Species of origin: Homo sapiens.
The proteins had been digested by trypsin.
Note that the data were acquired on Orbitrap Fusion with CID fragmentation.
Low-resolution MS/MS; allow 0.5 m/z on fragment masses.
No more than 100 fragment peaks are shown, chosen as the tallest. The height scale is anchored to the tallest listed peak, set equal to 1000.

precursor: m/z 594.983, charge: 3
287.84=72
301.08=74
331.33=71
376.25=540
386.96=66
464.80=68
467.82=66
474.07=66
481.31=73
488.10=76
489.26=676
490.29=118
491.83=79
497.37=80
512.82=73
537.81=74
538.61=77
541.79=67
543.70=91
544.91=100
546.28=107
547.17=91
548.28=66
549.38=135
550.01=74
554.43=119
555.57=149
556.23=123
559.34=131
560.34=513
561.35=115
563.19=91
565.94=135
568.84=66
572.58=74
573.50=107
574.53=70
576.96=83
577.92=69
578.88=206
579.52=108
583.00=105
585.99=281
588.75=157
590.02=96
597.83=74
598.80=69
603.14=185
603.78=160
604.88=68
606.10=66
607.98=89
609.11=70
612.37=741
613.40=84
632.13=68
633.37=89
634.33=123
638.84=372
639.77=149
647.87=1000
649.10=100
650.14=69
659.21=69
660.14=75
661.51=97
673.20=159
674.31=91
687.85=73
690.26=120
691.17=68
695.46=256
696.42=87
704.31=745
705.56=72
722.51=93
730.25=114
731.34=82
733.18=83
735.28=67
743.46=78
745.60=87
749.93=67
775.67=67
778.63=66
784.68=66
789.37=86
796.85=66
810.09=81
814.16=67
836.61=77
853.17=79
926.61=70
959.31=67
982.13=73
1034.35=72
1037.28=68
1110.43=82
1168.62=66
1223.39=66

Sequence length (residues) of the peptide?
A total of 13 residues.

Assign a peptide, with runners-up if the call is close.
  WHNQETGEQIAIK[TMT6plex] | 99%

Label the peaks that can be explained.
y1 at 376.25, y2 at 489.26, y2 isotope at 490.29, b8(2+) at 491.83, y8(2+) at 544.91, b9(2+) at 555.57, y3 at 560.34, y3 isotope at 561.35, b10(2+) at 612.37, b11-H2O(2+) at 638.84, b11(2+) at 647.87, y10(2+) or y4 at 673.20, b12-H2O(2+) or b5 at 695.46, b12(2+) at 704.31, y11(2+) at 730.25, b7 at 853.17, b9 at 1110.43, b10 at 1223.39

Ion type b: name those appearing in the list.
b7, b8, b9, b10, b11 and b12.

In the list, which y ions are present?
y1, y2, y3, y8 and y11.

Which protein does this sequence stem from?
Inhibitor of nuclear factor kappa-B kinase subunit beta (IKBKB, O14920), residues 32 to 44.